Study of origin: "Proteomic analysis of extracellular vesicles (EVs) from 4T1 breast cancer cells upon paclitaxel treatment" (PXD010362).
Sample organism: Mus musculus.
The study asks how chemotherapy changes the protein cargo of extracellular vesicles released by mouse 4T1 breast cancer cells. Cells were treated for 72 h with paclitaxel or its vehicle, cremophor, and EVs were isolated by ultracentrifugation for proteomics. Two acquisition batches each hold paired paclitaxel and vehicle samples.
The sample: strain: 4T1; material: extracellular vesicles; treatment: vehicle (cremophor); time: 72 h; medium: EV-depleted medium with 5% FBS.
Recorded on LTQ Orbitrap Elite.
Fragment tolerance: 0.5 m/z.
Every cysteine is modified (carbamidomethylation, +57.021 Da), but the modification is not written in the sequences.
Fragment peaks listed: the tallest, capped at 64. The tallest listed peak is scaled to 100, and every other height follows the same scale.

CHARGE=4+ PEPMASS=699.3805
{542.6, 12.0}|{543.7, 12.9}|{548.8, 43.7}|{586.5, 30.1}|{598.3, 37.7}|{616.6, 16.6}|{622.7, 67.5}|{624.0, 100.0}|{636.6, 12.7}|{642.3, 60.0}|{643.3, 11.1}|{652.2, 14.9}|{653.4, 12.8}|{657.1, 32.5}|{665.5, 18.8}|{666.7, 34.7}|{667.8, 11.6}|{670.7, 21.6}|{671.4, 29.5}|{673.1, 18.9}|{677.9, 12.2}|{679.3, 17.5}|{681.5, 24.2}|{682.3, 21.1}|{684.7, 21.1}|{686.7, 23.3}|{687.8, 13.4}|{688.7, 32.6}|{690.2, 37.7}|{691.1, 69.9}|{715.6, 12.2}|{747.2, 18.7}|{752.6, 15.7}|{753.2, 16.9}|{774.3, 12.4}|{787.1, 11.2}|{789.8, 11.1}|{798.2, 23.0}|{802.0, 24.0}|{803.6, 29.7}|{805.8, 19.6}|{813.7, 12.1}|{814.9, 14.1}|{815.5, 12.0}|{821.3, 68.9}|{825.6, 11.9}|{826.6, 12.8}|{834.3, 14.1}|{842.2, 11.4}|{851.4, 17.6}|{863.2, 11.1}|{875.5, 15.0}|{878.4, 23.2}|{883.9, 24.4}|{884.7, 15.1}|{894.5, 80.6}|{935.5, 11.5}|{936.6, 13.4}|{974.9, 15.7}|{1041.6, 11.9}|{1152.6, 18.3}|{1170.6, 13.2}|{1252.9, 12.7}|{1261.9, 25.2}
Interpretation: not identified
Neutral mass: 2793.493 Da